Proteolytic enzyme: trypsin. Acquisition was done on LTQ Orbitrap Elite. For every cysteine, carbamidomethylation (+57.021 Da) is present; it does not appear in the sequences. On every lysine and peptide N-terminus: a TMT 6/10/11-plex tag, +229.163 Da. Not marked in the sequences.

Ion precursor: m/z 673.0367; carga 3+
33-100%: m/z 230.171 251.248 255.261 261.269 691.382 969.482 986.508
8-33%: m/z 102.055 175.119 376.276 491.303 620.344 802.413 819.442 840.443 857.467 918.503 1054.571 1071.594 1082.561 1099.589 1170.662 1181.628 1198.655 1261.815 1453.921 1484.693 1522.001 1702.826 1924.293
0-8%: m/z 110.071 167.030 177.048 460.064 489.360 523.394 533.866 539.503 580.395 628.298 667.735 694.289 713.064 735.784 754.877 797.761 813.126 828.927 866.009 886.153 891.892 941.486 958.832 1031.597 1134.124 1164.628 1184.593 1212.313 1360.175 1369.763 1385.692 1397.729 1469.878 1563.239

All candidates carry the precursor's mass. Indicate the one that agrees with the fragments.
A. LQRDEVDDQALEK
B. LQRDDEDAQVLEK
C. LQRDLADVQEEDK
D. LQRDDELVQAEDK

It's D: LQRDDELVQAEDK. Series b and y, matched ions: 1 for A, 4 for B, 3 for C and 11 for D.

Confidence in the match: secure
Peaks accounted for: 691.382 [y4]; 230.171 [cleaved tag]; 969.482 [b6-NH3]; 986.508 [b6]; 376.276 [y1]; 819.442 [y5]; 1170.662 [a8]; 491.303 [y2]; 840.443 [b5-NH3]; 620.344 [y3]; 1198.655 [b8]; 1099.589 [b7]; 918.503 [y6]; 1082.561 [b7-NH3]; 802.413 [y5-NH3]; 1071.594 [a7]; 1181.628 [b8-NH3]; 102.055 [imm(E)]; 857.467 [b5]; 1031.597 [y7]; 828.927 [y12-H2O 2+]